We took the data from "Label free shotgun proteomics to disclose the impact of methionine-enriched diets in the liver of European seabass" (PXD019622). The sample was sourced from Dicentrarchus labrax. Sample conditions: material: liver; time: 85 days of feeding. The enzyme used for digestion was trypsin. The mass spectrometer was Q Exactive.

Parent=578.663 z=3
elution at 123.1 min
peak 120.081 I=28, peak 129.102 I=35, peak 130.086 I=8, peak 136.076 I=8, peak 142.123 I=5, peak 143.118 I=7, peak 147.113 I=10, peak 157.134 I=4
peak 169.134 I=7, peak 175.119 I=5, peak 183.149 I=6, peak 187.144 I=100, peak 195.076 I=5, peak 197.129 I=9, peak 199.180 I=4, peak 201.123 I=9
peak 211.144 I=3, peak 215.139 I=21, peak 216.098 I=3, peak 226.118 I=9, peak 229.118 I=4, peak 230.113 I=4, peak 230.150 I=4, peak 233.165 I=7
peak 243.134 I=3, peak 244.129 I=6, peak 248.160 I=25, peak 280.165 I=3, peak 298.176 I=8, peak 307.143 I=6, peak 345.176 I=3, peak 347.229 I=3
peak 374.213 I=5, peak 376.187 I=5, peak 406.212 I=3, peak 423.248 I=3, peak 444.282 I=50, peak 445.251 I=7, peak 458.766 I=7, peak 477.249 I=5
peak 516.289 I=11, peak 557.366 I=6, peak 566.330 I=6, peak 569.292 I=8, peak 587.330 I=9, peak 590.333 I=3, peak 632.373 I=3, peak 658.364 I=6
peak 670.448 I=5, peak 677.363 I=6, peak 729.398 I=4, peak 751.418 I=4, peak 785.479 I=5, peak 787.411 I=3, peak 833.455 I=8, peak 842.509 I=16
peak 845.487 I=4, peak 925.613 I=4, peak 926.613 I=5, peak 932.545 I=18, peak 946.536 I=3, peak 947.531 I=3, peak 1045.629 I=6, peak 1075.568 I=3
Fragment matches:
516.289,y6+
587.330,y7+
445.251,y5+
183.149,a2+
658.364,y8+
566.330,b6+
175.119,y1+
374.213,y4+
845.487,b9-H2O+
729.398,y9+
211.144,b2+
Proposed sequence: IPGALNPLSAAAAAAAAAGR (strong, 90%)
Formula: C75H128N24O23 | Organism: Dicentrarchus labrax | Observed mass: 1732.967 Da | Residues whose order the peaks leave open: I1-P2, G3-N6, P7-A11, A17-G19
Likely also present: TLETDKIFDLLPVTK (3+), giving y1+ 147.113, b2+ 215.139, y2+ 248.160, y3+ 347.229, y4+ 444.282, y5+ 557.366, y6+ 670.448, y7+ 785.479, y8+ 932.545, y9+ 1045.629